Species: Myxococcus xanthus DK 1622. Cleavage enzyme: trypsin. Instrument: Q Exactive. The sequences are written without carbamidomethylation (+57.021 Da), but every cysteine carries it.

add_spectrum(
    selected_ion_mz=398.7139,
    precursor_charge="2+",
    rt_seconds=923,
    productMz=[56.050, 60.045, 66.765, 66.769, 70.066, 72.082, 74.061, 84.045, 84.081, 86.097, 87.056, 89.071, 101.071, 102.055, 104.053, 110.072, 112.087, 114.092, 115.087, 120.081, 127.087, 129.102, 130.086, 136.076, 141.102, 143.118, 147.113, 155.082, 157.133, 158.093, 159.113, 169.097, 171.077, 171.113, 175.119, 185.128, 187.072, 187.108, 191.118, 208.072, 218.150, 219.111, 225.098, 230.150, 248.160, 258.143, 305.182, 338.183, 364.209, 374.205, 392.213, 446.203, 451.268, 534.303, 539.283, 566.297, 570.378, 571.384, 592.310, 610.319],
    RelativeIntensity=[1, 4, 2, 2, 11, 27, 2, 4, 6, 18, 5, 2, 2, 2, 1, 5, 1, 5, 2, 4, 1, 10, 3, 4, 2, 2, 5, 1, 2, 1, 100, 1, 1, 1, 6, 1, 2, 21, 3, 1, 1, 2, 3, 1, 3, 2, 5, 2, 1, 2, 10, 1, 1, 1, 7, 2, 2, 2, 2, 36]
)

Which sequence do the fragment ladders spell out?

The neutral mass calculated from the precursor m/z 398.7139 and charge 2+ is 795.413 Da.

The y-ion series, read from the C-terminus, with a start of 19.018 (water plus a proton):
y1 147.113: +128.095 = K
y2 248.160: +101.047 = T
y3 305.182: +57.022 = G
y4 392.213: +87.031 = S
y5 539.283: +147.070 = F
y6 610.319: +71.036 = A
Difference between MH+ and the last y ion: 186.10 = a gap that fits S + V (order open)

b series | from N-terminus | start H+ (1.007):
b2 187.108: +186.101 = a gap that fits S + V (order open)
b3 258.143: +71.035 = A

The steps fix {186.101}AFSGTK, where a mass stands for residues that they leave open.

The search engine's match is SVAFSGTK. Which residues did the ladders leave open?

SV accounts for the 186.101 gap (calc. 186.100).
Its calculated mass is 795.413 Da, and the precursor gives 795.413.

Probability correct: 0.99
What each peak is:
  60.045 a1
  72.082 imm V
  74.061 imm T
  84.081 imm K-NH3
  120.081 imm F
  129.102 y1-H2O
  130.086 y1-NH3
  143.118 VA-CO internal
  147.113 y1
  159.113 a2
  169.097 b2-H2O
  171.113 VA internal
  187.108 b2
  191.118 AF-CO internal
  219.111 AF internal
  230.150 a3
  248.160 y2
  258.143 b3
  305.182 y3
  374.205 y4-H2O
  392.213 y4
  539.283 y5
  592.310 y6-H2O
  610.319 y6